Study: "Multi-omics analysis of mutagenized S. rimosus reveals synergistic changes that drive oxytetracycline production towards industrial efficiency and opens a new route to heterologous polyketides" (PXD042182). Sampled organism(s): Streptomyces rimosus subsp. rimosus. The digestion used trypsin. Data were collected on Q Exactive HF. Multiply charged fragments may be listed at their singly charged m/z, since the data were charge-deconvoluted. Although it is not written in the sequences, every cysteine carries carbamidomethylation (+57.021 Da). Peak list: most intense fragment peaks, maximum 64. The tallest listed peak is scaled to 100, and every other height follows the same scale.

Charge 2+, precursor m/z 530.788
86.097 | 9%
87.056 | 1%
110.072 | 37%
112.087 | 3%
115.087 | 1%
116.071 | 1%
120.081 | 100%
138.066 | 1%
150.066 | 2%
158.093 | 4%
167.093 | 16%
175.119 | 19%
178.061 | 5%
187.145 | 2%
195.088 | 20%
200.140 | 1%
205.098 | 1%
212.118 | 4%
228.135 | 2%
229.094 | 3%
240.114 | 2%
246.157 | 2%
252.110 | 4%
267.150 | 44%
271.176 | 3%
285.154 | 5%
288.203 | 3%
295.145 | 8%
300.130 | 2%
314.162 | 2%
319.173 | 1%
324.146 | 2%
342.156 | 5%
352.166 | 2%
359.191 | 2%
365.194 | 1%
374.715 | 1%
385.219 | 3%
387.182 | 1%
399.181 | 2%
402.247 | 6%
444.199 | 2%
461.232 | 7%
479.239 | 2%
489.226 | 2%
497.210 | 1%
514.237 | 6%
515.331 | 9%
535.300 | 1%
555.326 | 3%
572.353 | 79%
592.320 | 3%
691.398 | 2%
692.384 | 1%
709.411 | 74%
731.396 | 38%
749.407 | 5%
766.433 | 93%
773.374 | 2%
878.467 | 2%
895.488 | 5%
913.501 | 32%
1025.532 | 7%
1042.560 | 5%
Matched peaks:
y(1)+: 175.119
y(2)+: 288.203
y(3)+: 402.247
y(4)+: 515.331
y(5)+: 572.353
y(6)+: 709.411
y(7)+: 766.433
y(8)+: 913.501
b(2)+: 295.145
b(3)+: 352.166
b(4)+: 489.226
b(7)+: 773.374
y(1)-NH3+: 158.093
y(2)-NH3+: 271.176
y(3)-NH3+: 385.219
y(5)-NH3+: 555.326
y(6)-NH3+: 692.384
y(7)-NH3+: 749.407
a(2)+: 267.150
a(4)+: 461.232
GH-CO internal: 167.093
GH internal: 195.088
LN-CO internal: 200.140
FG internal: 205.098
LN internal: 228.135
GHG internal: 252.110
GLN internal: 285.154
FGH internal: 342.156
GHGL internal: 365.194
FGHG internal: 399.181
imm L/I: 86.097
imm N: 87.056
imm H: 110.072
imm R-NH3: 112.087
imm F: 120.081
Proposed peptide: FFGHGLNIR
Confidence: 99%
Competing matches: nothing close
Calculated monoisotopic mass: 1059.5614 Da
Bonds covered: 8 of 8
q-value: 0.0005
Protein match: Ketol-acid reductoisomerase (NADP(+)) (ilvC, A0ABY3YYL1)
Protein positions: 105-113
Observed mass: 1059.561 Da
Specificity: one end was not made by the enzyme